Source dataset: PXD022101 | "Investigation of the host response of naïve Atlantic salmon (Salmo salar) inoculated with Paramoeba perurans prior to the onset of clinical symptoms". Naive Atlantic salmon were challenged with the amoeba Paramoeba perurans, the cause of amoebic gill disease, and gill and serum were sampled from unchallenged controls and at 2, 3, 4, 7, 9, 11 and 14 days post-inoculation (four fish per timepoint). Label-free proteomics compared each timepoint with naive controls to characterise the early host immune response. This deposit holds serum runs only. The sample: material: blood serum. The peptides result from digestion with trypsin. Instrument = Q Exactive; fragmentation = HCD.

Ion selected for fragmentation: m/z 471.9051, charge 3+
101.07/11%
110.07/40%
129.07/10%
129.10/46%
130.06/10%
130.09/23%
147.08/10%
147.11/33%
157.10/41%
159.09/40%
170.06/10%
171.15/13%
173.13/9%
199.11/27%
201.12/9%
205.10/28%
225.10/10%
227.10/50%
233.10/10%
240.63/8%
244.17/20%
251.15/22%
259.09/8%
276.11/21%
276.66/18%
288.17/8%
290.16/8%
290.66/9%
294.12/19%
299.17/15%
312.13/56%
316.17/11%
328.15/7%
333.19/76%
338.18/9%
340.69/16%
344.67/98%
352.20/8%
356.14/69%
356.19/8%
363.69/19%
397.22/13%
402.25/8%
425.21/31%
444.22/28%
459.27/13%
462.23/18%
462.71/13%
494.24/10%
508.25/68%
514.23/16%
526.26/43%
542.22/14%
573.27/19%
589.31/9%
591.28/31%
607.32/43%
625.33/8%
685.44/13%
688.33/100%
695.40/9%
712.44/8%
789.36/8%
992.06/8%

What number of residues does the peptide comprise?
12 residues long.

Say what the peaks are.
y1 at 147.11 | y2 at 333.19 | y3 at 462.23 | y4 at 591.28 | y5 at 688.33 | y5++ at 344.67 | b3 at 312.13 | b4 at 425.21 | b5 at 526.26 | b6 at 625.33 | b7++ at 363.69 | y1-H2O at 129.10 | y1-NH3 at 130.09 | y2-NH3 at 316.17 | y3-H2O at 444.22 | y4-H2O at 573.27 | b3-H2O at 294.12 | b5-H2O at 508.25 | b6-H2O at 607.32 | a2 at 147.08 | a4 at 397.22 | int(TV-CO) at 173.13 | int(TP) at 199.11 | int(TV) at 201.12 | int(SH) at 225.10 | int(PE) at 227.10 | int(HL) at 251.15 | int(EE) at 259.09 | int(TPE) at 328.15 | int(SHL) at 338.18 | int(HLT) at 352.20 | int(PEE) at 356.14 | int(PEEW) at 542.22 | Imm-H at 110.07 | Imm-W at 159.09

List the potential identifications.
SSHLTVTPEEWK (prob. 99%)

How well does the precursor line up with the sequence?
-0.1 ppm, based on a calculated m/z of 471.9051.

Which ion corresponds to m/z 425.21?
m/z 425.21: b4, the first 4 residues (SSHL), charge 1+.

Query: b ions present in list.
b3, b4, b5, b6 and b7.